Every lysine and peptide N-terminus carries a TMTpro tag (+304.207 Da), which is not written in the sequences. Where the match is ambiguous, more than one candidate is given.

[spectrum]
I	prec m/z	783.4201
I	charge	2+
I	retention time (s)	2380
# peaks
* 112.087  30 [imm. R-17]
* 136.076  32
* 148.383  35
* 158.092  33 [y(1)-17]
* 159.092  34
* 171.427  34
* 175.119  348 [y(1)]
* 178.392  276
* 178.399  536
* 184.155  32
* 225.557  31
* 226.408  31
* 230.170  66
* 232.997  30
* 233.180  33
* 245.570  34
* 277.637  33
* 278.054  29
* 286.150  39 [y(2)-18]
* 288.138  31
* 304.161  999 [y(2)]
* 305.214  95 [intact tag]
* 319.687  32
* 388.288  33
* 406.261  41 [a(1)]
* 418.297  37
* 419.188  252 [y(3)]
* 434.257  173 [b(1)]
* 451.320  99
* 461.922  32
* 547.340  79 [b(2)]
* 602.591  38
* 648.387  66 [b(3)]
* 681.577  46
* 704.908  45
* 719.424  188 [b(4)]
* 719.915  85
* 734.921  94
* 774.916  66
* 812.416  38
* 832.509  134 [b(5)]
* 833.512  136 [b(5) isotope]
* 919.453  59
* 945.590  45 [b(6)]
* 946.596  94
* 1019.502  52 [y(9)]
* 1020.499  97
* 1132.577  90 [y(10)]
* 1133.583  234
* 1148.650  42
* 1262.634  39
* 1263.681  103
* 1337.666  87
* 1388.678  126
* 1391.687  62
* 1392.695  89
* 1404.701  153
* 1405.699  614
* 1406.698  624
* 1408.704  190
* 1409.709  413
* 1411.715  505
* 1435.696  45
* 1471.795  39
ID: ELTALLSDDER, probability 99%
Modified residues: only the fixed ones
Monoisotopic mass: 1564.8269 Da
Backbone bonds with an ion: 9 of 10
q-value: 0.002
Protein match: Epsin-1 (ENT1, Q12518)
Location: 128-138
Observed mass: 1564.826 Da

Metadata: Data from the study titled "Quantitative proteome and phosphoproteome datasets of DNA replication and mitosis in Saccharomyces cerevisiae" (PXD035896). Material from Saccharomyces cerevisiae was analysed. Recorded for this sample: strain: W303; material: cells; genotype: wild type; medium: YEPD (yeast extract, peptone, glucose); method: TMT isobaric labelling. Proteolysis was carried out with trypsin. The data were collected using HCD fragmentation.